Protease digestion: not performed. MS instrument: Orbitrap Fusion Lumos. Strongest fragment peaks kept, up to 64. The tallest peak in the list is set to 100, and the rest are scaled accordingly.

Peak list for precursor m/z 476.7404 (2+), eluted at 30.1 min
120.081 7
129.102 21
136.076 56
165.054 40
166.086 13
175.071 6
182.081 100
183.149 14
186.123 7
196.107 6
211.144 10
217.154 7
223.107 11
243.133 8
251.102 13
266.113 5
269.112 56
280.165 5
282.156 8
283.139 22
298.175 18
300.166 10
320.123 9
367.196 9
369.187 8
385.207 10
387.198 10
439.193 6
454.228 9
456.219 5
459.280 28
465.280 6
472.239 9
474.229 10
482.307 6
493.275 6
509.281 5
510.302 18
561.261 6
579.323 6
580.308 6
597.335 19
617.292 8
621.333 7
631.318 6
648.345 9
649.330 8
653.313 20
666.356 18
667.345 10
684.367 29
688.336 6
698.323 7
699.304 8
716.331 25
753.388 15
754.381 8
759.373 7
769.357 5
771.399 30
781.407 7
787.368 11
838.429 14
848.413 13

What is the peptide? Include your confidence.
NGKPISSSY, 99%

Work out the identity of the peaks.
136.08 → imm. Y
175.07 → internal SS
182.08 → y(1)
183.15 → internal PI-CO
186.12 → internal GK
211.14 → internal PI
251.10 → y(2)-H2O
269.11 → y(2)
280.17 → internal PIS-H2O
282.16 → b(3)-H2O
283.14 → b(3)-NH3
298.18 → internal PIS
300.17 → b(3)
385.21 → internal PISS
472.24 → internal PISSS
482.31 → a(5)
493.28 → b(5)-NH3
510.30 → b(5)
579.32 → b(6)-H2O
580.31 → b(6)-NH3
597.34 → b(6)
653.31 → y(6)
666.36 → b(7)-H2O
667.35 → b(7)-NH3
684.37 → b(7)
753.39 → b(8)-H2O
771.40 → b(8)
781.41 → y(7)
838.43 → y(8)

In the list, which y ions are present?
y1, y2, y6, y7 and y8.